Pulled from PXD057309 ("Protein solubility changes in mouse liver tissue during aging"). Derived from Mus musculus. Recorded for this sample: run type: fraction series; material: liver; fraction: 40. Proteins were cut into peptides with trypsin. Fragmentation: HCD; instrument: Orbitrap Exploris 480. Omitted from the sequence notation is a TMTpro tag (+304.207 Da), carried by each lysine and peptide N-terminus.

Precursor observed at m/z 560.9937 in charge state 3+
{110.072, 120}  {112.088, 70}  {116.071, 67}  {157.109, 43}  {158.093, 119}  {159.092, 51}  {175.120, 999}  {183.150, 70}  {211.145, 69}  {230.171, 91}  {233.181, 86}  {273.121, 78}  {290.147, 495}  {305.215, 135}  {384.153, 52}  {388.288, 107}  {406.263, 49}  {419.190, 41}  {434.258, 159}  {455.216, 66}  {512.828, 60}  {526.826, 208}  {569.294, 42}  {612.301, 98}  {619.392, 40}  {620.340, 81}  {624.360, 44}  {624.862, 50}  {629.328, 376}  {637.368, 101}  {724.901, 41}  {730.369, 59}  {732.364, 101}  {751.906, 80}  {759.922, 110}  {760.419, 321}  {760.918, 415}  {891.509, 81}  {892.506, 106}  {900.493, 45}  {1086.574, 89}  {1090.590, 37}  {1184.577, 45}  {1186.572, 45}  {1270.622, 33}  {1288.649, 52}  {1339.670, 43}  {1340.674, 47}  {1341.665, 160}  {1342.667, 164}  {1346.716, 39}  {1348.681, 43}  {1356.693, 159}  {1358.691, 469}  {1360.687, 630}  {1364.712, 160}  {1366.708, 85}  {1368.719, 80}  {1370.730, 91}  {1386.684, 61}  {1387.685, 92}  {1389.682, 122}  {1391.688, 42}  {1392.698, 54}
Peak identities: immonium R-NH3 112.088, y(1)-H2O 157.109, y(1)-NH3 158.093, immonium W 159.092, y(1) 175.120, y(2)-NH3 273.121, y(2) 290.147, cleaved tag 305.215, a(1) 406.263, y(3) 419.190, b(1) 434.258, PLED internal 455.216, b(3)^2 526.826, y(5)-NH3 612.301, b(2) 620.340, y(7)^2 624.360, y(7)^2 isotope 624.862, y(5) 629.328
Proposed peptides:
1. EWKPLEDR - 99%
Matched intensity: 38%; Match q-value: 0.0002